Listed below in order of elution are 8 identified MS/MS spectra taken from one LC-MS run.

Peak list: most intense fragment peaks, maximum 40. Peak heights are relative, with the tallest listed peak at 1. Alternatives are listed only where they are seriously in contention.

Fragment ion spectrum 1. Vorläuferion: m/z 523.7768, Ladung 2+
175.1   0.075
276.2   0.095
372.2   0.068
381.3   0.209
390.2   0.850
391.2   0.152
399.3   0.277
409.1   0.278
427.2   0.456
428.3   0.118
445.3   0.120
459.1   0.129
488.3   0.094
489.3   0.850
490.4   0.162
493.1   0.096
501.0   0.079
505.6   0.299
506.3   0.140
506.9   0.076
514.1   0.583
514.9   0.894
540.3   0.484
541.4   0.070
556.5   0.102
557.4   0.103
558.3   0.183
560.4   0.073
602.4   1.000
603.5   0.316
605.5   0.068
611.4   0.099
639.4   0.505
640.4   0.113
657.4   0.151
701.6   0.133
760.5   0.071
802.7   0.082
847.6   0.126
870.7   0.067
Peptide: EDTVLVNTR
Probability correct: 99%
Theoretical neutral mass: 1045.5404 Da | Share of listed intensity explained: 69% | Bond coverage: 7 of 8 | Order taken from the database: E1-D2
Interpreted peaks: 602.4 y5; 514.9 precursor-H2O^2; 390.2 y3; 489.3 y4; 639.4 b6-H2O; 540.3 b5-H2O; 427.2 b4-H2O; 603.5 y5 iso1; 558.3 b5; 490.4 y4 iso1; 391.2 y3 iso1; 657.4 b6; 701.6 y6; 445.3 b4; 428.3 b4-H2O iso1; 640.4 b6-H2O iso1; 276.2 y2; 802.7 y7; 175.1 y1; 372.2 y3-H2O

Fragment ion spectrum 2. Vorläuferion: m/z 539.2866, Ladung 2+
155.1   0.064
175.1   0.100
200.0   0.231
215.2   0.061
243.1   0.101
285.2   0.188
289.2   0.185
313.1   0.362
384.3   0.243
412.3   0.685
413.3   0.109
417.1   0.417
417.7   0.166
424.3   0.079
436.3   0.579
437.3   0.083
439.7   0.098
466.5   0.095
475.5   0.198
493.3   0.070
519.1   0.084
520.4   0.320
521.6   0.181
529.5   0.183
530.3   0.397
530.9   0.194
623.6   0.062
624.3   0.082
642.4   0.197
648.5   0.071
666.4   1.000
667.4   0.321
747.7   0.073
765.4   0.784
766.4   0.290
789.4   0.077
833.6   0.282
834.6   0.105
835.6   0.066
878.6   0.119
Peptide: GAALVETFNR
Probability correct: 99%
Theoretical neutral mass: 1076.5615 Da | Share of listed intensity explained: 71% | Bond coverage: 7 of 9 | Order taken from the database: G1-A2, E6-T7
Interpreted peaks: 666.4 y5; 765.4 y6; 412.3 b5; 436.3 y3; 530.3 precursor-H2O^2; 313.1 b4; 667.4 y5 iso1; 766.4 y6 iso1; 384.3 a5; 200.0 b3; 475.5 y8^2; 642.4 b7; 285.2 a4; 289.2 y2; 878.6 y7; 413.3 b5 iso1; 175.1 y1; 439.7 y7^2; 437.3 y3 iso1; 624.3 b7-H2O; 789.4 b8; 648.5 y5-H2O

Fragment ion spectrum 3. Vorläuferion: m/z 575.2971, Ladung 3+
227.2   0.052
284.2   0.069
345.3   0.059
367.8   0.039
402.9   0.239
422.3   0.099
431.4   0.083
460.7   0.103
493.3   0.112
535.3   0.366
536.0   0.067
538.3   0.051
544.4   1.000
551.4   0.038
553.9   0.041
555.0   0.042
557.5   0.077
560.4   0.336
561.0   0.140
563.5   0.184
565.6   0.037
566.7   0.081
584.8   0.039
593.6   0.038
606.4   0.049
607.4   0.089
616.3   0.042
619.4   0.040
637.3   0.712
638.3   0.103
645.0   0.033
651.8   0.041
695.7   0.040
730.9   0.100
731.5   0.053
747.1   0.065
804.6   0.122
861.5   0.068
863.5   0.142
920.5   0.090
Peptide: HGTLEVPEGPTLNFGR
Probability correct: 99%
Theoretical neutral mass: 1722.8689 Da | Share of listed intensity explained: 70% | Bond coverage: 8 of 15 | Order taken from the database: H1-E5, P10-T11, N13-F14, G15-R16
Interpreted peaks: 544.4 y10^2; 637.3 b6; 535.3 y10-H2O^2; 402.9 y7^2; 863.5 b8; 804.6 y7; 493.3 y4; 638.3 b6 iso1; 460.7 b9^2; 422.3 y8-H2O^2; 920.5 b9; 607.4 b12-H2O^2; 431.4 y8^2; 861.5 y8; 747.1 b14^2; 538.3 b5; 606.4 y5; 616.3 b12^2; 619.4 b6-H2O; 367.8 b7^2

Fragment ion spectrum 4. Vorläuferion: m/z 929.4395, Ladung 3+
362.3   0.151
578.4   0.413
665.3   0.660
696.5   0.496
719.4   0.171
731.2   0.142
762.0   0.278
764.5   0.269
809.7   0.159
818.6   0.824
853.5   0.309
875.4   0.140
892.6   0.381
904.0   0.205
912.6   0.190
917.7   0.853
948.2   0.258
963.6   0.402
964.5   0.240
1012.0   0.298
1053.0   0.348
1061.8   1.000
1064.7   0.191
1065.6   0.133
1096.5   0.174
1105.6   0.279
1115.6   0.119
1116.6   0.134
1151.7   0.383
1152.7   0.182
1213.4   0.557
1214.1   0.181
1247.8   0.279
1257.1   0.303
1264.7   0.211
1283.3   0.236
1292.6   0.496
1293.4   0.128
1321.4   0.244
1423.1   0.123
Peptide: RYEQAANEMGQLMLSTAQVSSESAGK
Probability correct: 99%
Theoretical neutral mass: 2785.3011 Da | Share of listed intensity explained: 71% | Bond coverage: 12 of 25 | Order taken from the database: R1-A6, N7-L12, S21-E22, S23-A24, G25-K26
Interpreted peaks: 1061.8 b19^2; 818.6 b14^2; 665.3 y7; 1213.4 b22^2; 1292.6 b24^2; 696.5 b12^2; 578.4 y6; 963.6 y10; 1151.7 y12; 892.6 y9; 1012.0 b18^2; 1247.8 y13-NH3 or b23-H2O^2; 762.0 b13^2; 764.5 y8; 948.2 b17^2; 964.5 y10 iso1; 1283.3 b24-H2O^2; 1264.7 y13; 1064.7 y11; 912.6 b16^2; 1152.7 y12 iso1; 719.4 b6; 809.7 b14-H2O^2; 362.3 y4; 875.4 y9-NH3

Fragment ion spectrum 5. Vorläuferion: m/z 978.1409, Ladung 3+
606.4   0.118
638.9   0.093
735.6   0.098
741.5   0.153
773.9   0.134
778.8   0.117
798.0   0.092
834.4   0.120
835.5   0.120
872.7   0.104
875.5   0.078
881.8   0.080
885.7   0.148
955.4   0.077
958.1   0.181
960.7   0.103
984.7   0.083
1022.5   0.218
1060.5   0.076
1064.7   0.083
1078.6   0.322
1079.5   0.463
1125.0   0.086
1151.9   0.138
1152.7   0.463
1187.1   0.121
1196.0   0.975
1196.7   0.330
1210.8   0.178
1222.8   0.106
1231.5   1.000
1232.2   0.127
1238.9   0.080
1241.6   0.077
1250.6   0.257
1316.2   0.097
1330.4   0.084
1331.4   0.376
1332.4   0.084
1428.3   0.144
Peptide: EAASLASFLEDEISC(+57.02)VPEVSGVHQVMK
Probability correct: 99%
Theoretical neutral mass: 2931.3994 Da | Share of listed intensity explained: 48% | Bond coverage: 12 of 26 | Order taken from the database: E1-A3, S4-L5, S7-F8, L9-E10, D11-E12, C15-V16, P17-E18, S20-G21, V22-K27
Interpreted peaks: 1231.5 y22^2; 1196.0 y21^2; 1331.4 y24^2; 1078.6 y19^2; 1210.8 y11; 741.5 y6; 885.7 y8; 835.5 y15^2; 778.8 y14^2; 872.7 b9-H2O; 735.6 y13^2; 638.9 y17^3; 984.7 y9

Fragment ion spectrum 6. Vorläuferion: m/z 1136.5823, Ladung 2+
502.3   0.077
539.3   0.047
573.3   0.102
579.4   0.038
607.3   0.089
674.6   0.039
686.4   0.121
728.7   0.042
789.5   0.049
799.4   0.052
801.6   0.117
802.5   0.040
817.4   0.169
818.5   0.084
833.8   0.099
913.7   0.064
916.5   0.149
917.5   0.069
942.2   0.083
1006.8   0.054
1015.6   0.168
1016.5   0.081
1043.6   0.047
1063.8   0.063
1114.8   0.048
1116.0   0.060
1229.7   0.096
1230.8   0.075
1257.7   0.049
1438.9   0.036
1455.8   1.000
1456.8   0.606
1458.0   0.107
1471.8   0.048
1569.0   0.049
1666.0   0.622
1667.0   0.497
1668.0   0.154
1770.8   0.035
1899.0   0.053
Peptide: FLEGC(+57.02)PLPETLVDDIAGANLK
Probability correct: 99%
Theoretical neutral mass: 2271.1457 Da | Share of listed intensity explained: 91% | Bond coverage: 13 of 20 | Order taken from the database: F1-L2, P8-E9, T10-L11, D14-I15, G17-A18, N19-K21
Interpreted peaks: 1455.8 y14; 1666.0 y16; 1456.8 y14 iso1; 1667.0 y16 iso1; 817.4 b7; 1015.6 y10; 916.5 y9; 686.4 b6-H2O; 801.6 y8; 573.3 y6; 833.8 y16^2; 1229.7 y12; 607.3 b5; 818.5 b7 iso1; 942.2 y18^2; 1016.5 y10 iso1; 502.3 y5; 1230.8 y12 iso1; 917.5 y9 iso1; 913.7 y17^2; 1006.8 y19^2; 1899.0 b18; 799.4 b7-H2O; 1569.0 y15; 1257.7 b11; 789.5 a7; 1471.8 b13; 1043.6 b9; 728.7 y14^2; 802.5 y8 iso1; 579.4 a5; 1438.9 y14-NH3; 1770.8 b16

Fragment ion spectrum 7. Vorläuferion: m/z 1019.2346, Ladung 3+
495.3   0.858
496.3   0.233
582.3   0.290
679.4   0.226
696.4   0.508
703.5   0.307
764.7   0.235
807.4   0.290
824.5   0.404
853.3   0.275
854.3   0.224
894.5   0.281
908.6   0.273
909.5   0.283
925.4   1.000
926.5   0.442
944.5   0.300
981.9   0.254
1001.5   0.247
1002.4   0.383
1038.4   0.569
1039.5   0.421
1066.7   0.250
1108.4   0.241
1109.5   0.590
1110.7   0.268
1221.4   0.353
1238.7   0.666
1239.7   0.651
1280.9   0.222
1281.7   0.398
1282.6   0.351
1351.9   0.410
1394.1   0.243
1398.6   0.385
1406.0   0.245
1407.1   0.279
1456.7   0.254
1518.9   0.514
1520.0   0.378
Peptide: IRPLLAVMSPVDILWLEALTQNSPHNK
Probability correct: 99%
Theoretical neutral mass: 3054.6688 Da | Share of listed intensity explained: 74% | Bond coverage: 15 of 26 | Order taken from the database: P3-M8, S9-I13, P24-H25, N26-K27
Interpreted peaks: 925.4 y8; 495.3 y4; 1238.7 y11; 1239.7 y11 iso1; 1109.5 y10; 1038.4 y9; 1518.9 b14; 696.4 y6; 926.5 y8 iso1; 1039.5 y9 iso1; 1351.9 y12; 824.5 y7; 1281.7 b23^2; 1398.6 b25^2; 1520.0 b14 iso1; 703.5 b13^2; 582.3 y5; 807.4 y7-NH3; 909.5 b16^2; 894.5 b8; 853.3 b15^2; 1110.7 y10 iso1; 981.9 y26^3; 1394.1 y25^2; 496.3 y4 iso1; 679.4 y6-NH3

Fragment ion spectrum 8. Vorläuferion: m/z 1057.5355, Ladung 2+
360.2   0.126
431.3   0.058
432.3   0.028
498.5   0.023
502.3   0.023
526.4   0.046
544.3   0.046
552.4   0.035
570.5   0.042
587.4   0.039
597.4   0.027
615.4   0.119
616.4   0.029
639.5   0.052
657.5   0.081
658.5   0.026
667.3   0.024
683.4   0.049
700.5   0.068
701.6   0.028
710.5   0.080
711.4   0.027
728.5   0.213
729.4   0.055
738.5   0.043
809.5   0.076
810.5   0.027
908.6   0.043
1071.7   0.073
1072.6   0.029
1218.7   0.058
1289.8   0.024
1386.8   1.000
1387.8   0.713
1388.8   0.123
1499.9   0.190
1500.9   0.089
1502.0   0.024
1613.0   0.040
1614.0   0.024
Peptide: APFDALLPAFYVAADEFTR
Probability correct: 99%
Theoretical neutral mass: 2113.0520 Da | Share of listed intensity explained: 82% | Bond coverage: 12 of 18 | Order taken from the database: A1-D4, E16-R19
Interpreted peaks: 1386.8 y12; 1387.8 y12 iso1; 728.5 b7; 1499.9 y13; 615.4 b6; 1500.9 y13 iso1; 710.5 b7-H2O; 809.5 y7; 1071.7 y9; 700.5 a7; 431.3 b4; 1218.7 y10; 729.4 b7 iso1; 908.6 y8; 738.5 y6; 1613.0 y14; 587.4 a6; 552.4 y4; 616.4 b6 iso1; 1072.6 y9 iso1; 810.5 y7 iso1; 711.4 b7-H2O iso1; 597.4 b6-H2O; 667.3 y5; 1289.8 y11; 1614.0 y14 iso1; 502.3 b5

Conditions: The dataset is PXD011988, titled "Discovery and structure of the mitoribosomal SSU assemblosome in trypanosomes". The sample was taken from Trypanosoma brucei brucei TREU927. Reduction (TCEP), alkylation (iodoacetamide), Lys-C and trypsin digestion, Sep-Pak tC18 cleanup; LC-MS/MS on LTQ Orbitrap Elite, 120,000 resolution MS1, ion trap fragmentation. Sample details: strain: TREU927; material: affinity-purified mitoribosomal small subunit assembly intermediate. Peptides were produced with trypsin as the protease. The mass spectrometer was LTQ Orbitrap Elite. Low-resolution MS/MS; allow 0.5 m/z on fragment masses.